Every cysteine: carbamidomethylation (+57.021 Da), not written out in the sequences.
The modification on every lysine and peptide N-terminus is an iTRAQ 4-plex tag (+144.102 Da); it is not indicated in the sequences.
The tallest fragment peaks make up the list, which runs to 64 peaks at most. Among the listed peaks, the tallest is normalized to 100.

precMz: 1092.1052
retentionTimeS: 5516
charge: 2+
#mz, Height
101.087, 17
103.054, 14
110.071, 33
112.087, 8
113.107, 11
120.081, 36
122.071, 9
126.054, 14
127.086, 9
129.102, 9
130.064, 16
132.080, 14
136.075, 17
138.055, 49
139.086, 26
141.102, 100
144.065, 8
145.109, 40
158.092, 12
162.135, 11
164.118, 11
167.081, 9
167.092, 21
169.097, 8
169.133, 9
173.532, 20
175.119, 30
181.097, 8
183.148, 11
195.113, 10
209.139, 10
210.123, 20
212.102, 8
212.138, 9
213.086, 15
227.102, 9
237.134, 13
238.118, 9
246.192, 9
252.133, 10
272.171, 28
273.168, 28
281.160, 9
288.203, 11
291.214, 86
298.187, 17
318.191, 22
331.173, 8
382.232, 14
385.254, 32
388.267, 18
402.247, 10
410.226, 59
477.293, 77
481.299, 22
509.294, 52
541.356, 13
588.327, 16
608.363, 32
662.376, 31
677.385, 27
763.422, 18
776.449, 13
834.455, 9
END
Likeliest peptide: QHVVSVEEALLATGQWK
P(correct): 99%
Chemical formula: C93[13C]6H159N25[15N]2O28; Calculated mass: 2182.1990 Da; Error: -1.4 ppm; Intensity explained: 41%; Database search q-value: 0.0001; Organism: Homo sapiens; Order not fixed by the main ion series: S5-L11, G14-Q15
Identified fragments:
291.21 y1
477.29 y2
662.38 y4
763.42 y5
834.46 y6
273.17 b1
410.23 b2
509.29 b3
608.36 b4
588.33 y3-NH3
677.39 b5-H2O
776.45 b6-H2O
382.23 a2
481.30 a3
110.07 immonium H
145.11 intact tag

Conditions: The sample is from Homo sapiens. Conditions of this sample: material: brain vessel tissue; groups in itraq mix: control and three intracranial aneurysm subgroups (pooled). The proteins underwent trypsin digestion. Precursors were fragmented using HCD; instrument: LTQ Orbitrap.